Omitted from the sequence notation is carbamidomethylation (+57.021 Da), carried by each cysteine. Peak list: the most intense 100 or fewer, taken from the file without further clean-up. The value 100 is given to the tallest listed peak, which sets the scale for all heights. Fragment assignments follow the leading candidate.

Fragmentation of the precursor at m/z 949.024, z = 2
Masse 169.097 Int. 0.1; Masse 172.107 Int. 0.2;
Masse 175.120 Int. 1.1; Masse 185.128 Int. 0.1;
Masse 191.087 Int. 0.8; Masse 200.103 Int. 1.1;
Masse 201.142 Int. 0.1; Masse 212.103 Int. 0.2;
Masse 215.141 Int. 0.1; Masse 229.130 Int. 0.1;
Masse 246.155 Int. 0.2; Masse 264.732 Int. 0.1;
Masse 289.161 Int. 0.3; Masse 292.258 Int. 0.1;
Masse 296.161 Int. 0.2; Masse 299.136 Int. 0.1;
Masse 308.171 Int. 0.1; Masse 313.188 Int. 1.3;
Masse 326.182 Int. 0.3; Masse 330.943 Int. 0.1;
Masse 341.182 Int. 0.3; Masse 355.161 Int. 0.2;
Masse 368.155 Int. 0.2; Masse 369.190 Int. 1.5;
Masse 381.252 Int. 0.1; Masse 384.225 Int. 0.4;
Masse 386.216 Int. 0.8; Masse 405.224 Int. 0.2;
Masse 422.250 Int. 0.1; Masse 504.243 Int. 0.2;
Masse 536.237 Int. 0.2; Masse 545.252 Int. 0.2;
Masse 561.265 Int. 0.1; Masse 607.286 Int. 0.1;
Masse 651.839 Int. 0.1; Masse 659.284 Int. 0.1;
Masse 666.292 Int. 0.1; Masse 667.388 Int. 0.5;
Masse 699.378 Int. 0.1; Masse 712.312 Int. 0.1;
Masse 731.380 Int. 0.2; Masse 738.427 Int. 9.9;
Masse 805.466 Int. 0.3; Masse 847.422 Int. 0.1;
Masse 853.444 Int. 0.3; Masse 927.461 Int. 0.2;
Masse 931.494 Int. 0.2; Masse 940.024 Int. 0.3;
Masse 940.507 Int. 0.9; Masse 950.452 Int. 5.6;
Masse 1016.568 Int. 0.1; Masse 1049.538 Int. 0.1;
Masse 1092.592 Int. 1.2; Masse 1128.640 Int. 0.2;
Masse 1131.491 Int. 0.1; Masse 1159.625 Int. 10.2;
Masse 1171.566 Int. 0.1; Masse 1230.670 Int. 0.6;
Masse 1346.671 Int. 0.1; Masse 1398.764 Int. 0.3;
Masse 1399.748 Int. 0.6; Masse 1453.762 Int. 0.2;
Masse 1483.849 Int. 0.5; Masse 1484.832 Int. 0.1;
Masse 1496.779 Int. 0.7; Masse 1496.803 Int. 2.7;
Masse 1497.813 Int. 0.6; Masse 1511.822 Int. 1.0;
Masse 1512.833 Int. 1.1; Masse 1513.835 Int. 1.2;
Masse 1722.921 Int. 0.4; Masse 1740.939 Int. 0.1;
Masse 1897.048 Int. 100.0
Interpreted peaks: a2 at 172.107 | y1 at 175.120 | b2 at 200.103 | int PGG at 212.103 | y3 at 289.161 | b3-NH3 at 296.161 | b3 at 313.188 | int PAAD at 355.161 | y4-NH3 at 369.190 | b4 at 384.225 | y4 at 386.216 | int PPAR at 422.250 | y7 at 667.388 | y8 at 738.427 | b8 at 805.466 | p-H2O++ at 940.024 | p-NH3++ at 940.507 | y12 at 1092.592 | b12 at 1159.625 | b13 at 1230.670 | b15 at 1398.764 | y15-NH3 at 1399.748 | y16-NH3 at 1496.803 | y16-NH3 isotope at 1497.813 | y16 at 1513.835 | b19 at 1722.921 | p at 1897.048
Hits:
1. AQLAPPARPAADAPALPGGR, probability 0.90
Formula: C83H137N27O24
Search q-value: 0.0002
Taxon: Streptomyces rimosus

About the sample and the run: The sample was sourced from Streptomyces rimosus subsp. rimosus. Conditions of this sample: material: cells. The protease here was trypsin. Spectra were acquired on Q Exactive HF. Note that fragments of known charge are reported as if singly charged.